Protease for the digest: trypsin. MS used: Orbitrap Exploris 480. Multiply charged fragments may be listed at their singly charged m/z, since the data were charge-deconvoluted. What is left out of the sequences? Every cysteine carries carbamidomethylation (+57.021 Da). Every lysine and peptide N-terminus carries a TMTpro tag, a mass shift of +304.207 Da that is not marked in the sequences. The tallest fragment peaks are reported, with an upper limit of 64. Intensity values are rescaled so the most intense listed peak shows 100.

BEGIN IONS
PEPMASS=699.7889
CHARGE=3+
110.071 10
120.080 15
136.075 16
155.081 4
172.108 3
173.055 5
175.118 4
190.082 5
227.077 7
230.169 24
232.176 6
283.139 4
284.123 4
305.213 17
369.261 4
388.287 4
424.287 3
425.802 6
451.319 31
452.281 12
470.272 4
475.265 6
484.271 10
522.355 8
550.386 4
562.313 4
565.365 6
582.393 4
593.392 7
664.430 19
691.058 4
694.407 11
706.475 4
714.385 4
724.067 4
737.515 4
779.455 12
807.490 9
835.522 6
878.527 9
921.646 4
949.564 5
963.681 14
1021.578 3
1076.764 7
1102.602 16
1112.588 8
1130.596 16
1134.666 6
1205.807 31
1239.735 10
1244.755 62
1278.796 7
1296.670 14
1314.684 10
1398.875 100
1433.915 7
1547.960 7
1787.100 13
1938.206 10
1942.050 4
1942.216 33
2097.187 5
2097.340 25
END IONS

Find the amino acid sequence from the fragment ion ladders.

Neutral mass 2096.345 Da (precursor m/z 699.7889, 3+).

y series, read from the C-terminus, beginning at water plus a proton (19.018):
y1 451.319: +432.301 = K(+304.21)
y2 550.386: +99.067 = V
y? 664.430: +114.044 = a gap consistent with N, or G + G
y? 779.455: +115.025 = D
y? 1021.578: +242.123 = a gap (could be E + L/I, in either order)
y? 1134.666: +113.088 = L/I
Delta mass, final y ion to intact peptide (MH+): 962.69 = a stretch that the mass alone does not identify

The b series is read from the N-terminus and starts from a proton (1.007):
b1 737.515: +736.508 = K(+304.21) with the terminal +304.21
b3 963.681: +226.166 = a gap consistent with L/I + L/I
b4 1076.764: +113.083 = L/I
b5 1205.807: +129.043 = E
b7 1433.915: +228.108 = a gap (could be D + L/I, or E + V, or M + P, in either order)
b? 1547.960: +114.045 = a gap consistent with N, or G + G
Beyond the last b ion, up to the whole peptide (MH+, less water): 531.38 = a gap (could be K(+304.21) + V, in either order)

Joining the ladders at b 1205.807 and y 779.455: 113.10 = L/I

These steps get as far as K<gap 226.166>LELD<gap 114.045>VK, leaving the gaps open. I and L are not distinguished.

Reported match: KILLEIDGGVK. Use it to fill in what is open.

226.166: IL, 226.168 by calculation
114.045: GG, 114.043 by calculation
Calculated mass 2096.339 Da; observed 2096.345 Da.

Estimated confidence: 99%
Explained peaks:
  451.319 y1
  550.386 y2
  664.430 y4
  779.455 y5
  1021.578 y7
  1134.666 y8
  737.515 b1
  369.261 b1++
  425.802 b2++
  963.681 b3
  1076.764 b4
  1205.807 b5
  1433.915 b7
  1547.960 b9
  2097.340 precursor
  305.213 whole tag